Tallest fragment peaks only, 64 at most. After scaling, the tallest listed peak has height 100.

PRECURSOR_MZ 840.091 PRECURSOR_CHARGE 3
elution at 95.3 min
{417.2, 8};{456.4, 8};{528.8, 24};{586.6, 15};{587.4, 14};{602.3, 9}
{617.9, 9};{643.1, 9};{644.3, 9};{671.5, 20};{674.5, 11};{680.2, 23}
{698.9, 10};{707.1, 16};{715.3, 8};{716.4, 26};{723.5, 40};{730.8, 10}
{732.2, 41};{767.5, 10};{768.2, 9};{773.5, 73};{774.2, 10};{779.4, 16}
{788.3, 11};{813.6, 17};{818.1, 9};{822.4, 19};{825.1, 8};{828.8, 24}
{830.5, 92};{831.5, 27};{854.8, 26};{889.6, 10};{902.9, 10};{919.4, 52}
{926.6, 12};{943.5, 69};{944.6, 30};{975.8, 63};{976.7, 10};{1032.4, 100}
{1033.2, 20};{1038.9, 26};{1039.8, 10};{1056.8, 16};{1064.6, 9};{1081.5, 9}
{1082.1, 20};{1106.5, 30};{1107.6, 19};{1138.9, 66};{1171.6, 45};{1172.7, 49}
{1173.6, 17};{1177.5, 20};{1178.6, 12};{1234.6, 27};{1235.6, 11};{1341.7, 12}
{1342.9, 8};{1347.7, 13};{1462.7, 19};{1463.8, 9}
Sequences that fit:
- AEERNDDLYAGIDLINNK[Carbamidomethyl]LER - moderate
- AEERNDDLYAGIDLINNKLE[Carbamidomethyl]R - very low
The peaks do not settle the modification site.
Protein match: Ribosome hibernation promotion factor (hpf, Q99VM3)
Observed mass: 2517.251 Da
Interpreted peaks, taking the likeliest candidate: 417.2 (y(3)+); 528.8 (y(8)++); 602.3 (y(4)+); 617.9 (b(11)++); 643.1 (y(10)++); 671.5 (y(11)++); 674.5 (b(12)++); 707.1 (y(12)++); 715.3 (b(6)+); 716.4 (y(5)+); 732.2 (b(13)++); 773.5 (y(19)+++); 779.4 (b(14)-H2O++ or y(13)-H2O++); 788.3 (b(14)++ or y(13)++); 830.5 (y(6)+); 831.5 (y(6)+ 13C); 943.5 (y(7)+); 944.6 (y(7)+ 13C); 1056.8 (y(8)+); 1106.5 (b(9)+); 1107.6 (b(9)+ 13C); 1171.6 (y(9)+); 1172.7 (b(20)++); 1177.5 (b(10)+); 1178.6 (b(10)+ 13C); 1234.6 (b(11)+); 1235.6 (b(11)+ 13C); 1341.7 (y(11)+); 1342.9 (y(11)+ 13C); 1347.7 (b(12)+); 1462.7 (b(13)+); 1463.8 (b(13)+ 13C)

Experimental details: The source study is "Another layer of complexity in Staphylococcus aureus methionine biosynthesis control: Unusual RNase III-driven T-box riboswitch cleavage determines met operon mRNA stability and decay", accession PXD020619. Sampled organism(s): Staphylococcus aureus subsp. aureus str. Newman. The sample: strain: Newman; material: cells; medium: chemically defined medium without methionine; treatment: methionine addition after methionine deprivation; dose: 10 mM methionine; time: 240 min after methionine addition; method: Orbitrap Elite, label-free. Digested with trypsin. Precursor fragmentation: CID. Low-resolution MS/MS; allow 0.5 m/z on fragment masses.